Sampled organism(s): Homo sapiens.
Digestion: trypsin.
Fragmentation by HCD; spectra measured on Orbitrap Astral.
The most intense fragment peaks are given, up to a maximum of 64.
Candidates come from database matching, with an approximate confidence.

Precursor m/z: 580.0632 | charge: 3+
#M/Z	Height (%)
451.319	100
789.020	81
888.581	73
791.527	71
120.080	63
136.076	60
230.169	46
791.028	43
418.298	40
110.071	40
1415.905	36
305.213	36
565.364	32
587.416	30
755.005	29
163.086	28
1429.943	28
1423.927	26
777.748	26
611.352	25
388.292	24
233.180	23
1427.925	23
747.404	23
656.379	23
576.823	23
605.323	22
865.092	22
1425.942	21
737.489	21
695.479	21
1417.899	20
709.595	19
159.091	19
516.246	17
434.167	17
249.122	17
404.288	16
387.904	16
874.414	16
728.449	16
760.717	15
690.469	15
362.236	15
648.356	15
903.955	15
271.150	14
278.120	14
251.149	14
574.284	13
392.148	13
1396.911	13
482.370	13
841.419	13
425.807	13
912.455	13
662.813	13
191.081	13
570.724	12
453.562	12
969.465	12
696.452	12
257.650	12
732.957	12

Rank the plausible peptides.
[TMTpro]-LK[TMTpro]PLLNK[TMTpro], very high

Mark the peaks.
451.319: y1+, 565.364: y2+, 791.527: y4+, 888.581: y5+, 418.298: b1+, 425.807: b2++, 587.416: b5++, 305.213: tag ion